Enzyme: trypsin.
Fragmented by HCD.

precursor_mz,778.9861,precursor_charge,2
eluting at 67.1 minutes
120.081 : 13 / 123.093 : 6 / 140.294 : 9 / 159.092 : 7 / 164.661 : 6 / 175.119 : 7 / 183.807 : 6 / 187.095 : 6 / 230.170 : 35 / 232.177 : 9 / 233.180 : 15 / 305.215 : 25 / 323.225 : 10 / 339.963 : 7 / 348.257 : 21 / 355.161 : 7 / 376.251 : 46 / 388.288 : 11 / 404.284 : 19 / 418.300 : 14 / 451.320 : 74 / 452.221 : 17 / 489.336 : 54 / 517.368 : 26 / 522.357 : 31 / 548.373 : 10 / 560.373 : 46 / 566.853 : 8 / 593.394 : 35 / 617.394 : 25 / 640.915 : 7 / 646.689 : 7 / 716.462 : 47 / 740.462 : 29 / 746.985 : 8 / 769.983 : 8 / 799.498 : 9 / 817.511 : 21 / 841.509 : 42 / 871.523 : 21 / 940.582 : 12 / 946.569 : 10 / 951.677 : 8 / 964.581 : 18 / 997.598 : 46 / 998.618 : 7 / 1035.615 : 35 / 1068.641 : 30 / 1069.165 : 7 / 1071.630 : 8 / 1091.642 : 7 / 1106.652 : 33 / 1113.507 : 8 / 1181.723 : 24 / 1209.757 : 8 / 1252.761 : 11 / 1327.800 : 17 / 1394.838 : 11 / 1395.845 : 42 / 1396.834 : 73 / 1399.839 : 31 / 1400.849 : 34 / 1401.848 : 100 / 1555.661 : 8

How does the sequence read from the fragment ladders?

With m/z 778.9861 and charge 2+, the precursor has a neutral mass of 1555.958 Da.

For the y series, read from the C-terminus and start from water plus a proton (19.018):
y1 451.320: +432.302 = K(+304.21)
y2 522.357: +71.037 = A
y3 593.394: +71.037 = A
y4 740.462: +147.068 = F
y5 841.509: +101.047 = T
y6 940.582: +99.073 = V
y7 997.598: +57.016 = G
y8 1068.641: +71.043 = A
y9 1181.723: +113.082 = L/I
Taking the last y ion from MH+ leaves 375.24 = A with the terminal +304.21

b ions, from the N-terminus, starting at a proton (1.007):
b1 376.251: +375.244 = A with the terminal +304.21
b2 489.336: +113.085 = L/I
b3 560.373: +71.037 = A
b4 617.394: +57.021 = G
b5 716.462: +99.068 = V
b6 817.511: +101.049 = T
b7 964.581: +147.070 = F
b8 1035.615: +71.034 = A
b9 1106.652: +71.037 = A
Whole peptide (MH+, less water) minus the last b ion: 432.30 = K(+304.21)

The spectrum is assigned to (+304.21)-ALAGVTFAAK(+304.21), calculated mass 1555.958 Da. The steps do not tell L from I, so the letters chosen there are not shown by the ladders.

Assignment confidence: very high, 99%
Matched peaks: {"y1 +K(+304.21)": 451.320, "y2 +A": 522.357, "y3 +A": 593.394, "y4 +F": 740.462, "y5 +T": 841.509, "y6 +V": 940.582, "y7 +G": 997.598, "y8 +A": 1068.641, "y9 +L": 1181.723, "b1 +(+304.21)-A": 376.251, "b2 +L": 489.336, "b3 +A": 560.373, "b4 +G": 617.394, "b5 +V": 716.462, "b6 +T": 817.511, "b7 +F": 964.581, "b8 +A": 1035.615, "b9 +A": 1106.652, "b6-H2O": 799.498, "b7-H2O": 946.569, "a1": 348.257, "prec-H2O++": 769.983, "imm F": 120.081, "whole tag": 305.215}